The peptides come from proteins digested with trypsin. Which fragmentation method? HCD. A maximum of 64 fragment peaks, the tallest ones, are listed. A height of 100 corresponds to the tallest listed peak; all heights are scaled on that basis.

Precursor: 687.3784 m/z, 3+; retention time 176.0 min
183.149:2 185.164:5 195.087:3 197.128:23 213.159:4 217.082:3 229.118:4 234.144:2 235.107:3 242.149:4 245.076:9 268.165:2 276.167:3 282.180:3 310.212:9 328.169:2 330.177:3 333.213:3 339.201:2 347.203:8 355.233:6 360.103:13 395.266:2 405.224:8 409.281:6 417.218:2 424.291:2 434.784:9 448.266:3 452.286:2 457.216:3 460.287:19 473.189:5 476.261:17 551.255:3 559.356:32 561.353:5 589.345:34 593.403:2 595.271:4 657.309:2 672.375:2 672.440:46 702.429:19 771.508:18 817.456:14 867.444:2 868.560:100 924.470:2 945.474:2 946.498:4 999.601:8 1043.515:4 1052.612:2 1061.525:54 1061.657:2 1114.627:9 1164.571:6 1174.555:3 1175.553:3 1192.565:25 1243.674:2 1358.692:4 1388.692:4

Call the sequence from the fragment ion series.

Neutral precursor mass: 2059.113 Da, from m/z 687.3784 at charge 3+.

y fragments, read from the C-terminus, starting with one water and one proton (19.018):
y2 276.167: +257.149 = perhaps E + K, or R + T (order unknown)
y3 347.203: +71.036 = A
y4 460.287: +113.084 = L/I
y5 559.356: +99.069 = V
y6 672.440: +113.084 = L/I
y7 771.508: +99.068 = V
y8 868.560: +97.052 = P
y9 999.601: +131.041 = M
y10 1114.627: +115.026 = D
y11 1243.674: +129.047 = E
y12 1358.692: +115.018 = D
Between the last y ion and the whole peptide (MH+): 701.43 = an open gap

b-ion series, N-terminus onward, starting at 1.007 (a proton):
b2 195.087: +194.080 = perhaps G + H (order unknown)
b4 405.224: +210.137 = perhaps L/I + P (order unknown)
b5 476.261: +71.037 = A
b6 589.345: +113.084 = L/I
b7 702.429: +113.084 = L/I
b8 817.456: +115.027 = D
b9 946.498: +129.042 = E
b10 1061.525: +115.027 = D
b11 1192.565: +131.040 = M
b13 1388.692: +196.127 = perhaps P + V (order unknown)

Result: <194.080><210.137>ALLDEDMPVLVLA<257.149>, incomplete where a mass is shown. I and L are not distinguished.

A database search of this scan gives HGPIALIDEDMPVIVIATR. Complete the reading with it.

194.080 Da is HG, whose residues add up to 194.080.
210.137 Da is PI, whose residues add up to 210.137.
257.149 Da is TR, whose residues add up to 257.149.
Whole peptide: calculated 2059.114 Da, measured 2059.113.

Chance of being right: 0.99
Assignments: 276.167 y2 +TR; 347.203 y3 +A; 460.287 y4 +I; 559.356 y5 +V; 672.440 y6 +I; 771.508 y7 +V; 868.560 y8 +P; 434.784 y8(2+); 999.601 y9 +M; 1114.627 y10 +D; 1243.674 y11 +E; 1358.692 y12 +D; 195.087 b2 +HG; 405.224 b4 +PI; 476.261 b5 +A; 589.345 b6 +L; 702.429 b7 +I; 817.456 b8 +D; 946.498 b9 +E; 1061.525 b10 +D; 1192.565 b11 +M; 1388.692 b13 +PV; 330.177 y3-NH3; 1043.515 b10-H2O; 1174.555 b11-H2O; 448.266 a5; 561.353 a6; 1164.571 a11; 185.164 internal VI-CO; 197.128 internal PV; 213.159 internal VI; 217.082 internal DE-CO; 229.118 internal ID; 245.076 internal DE; 268.165 internal GPI; 282.180 internal PIA; 310.212 internal PVI; 328.169 internal MPV; 339.201 internal GPIA; 360.103 internal DED; 395.266 internal PIAL; 409.281 internal PVIV; 473.189 internal IDED; 593.403 internal PVIVIA; 1175.553 b11-H2O 13C